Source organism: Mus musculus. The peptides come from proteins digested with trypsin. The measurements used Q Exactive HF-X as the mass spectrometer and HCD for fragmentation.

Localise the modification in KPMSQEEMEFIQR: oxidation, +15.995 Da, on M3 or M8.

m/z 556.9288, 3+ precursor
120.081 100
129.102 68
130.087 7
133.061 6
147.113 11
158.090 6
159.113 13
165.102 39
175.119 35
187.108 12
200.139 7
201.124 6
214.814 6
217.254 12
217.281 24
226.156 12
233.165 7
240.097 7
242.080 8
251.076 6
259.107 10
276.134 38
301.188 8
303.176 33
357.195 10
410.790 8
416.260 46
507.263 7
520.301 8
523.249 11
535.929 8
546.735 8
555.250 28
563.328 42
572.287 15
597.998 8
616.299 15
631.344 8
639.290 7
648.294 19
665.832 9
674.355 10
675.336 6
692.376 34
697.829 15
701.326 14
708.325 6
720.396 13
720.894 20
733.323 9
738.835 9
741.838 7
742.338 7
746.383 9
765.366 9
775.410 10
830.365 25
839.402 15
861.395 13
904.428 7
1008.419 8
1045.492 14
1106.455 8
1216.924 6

What is seen for b5 at 572.287, b7 at 830.365 and y6 at 839.402 fits M8 and does not fit M3. It is on M8, making the peptide KPMSQEEM[Oxidation]EFIQR.

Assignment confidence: 0.99
Identified fragments: y1 at 175.12; y2 at 303.18; y3 at 416.26; y4 at 563.33; y5 at 692.38; y6 at 839.40; b2 at 226.16; b3 at 357.20; b5 at 572.29; b6 at 701.33; b7 at 830.37; b9 at 1106.46; y1-NH3 at 158.09; y5-H2O at 674.36; y5-NH3 at 675.34; y6-CH4SO at 775.41; b5-NH3 at 555.25; b12-H2O²⁺ at 738.84; immonium F at 120.08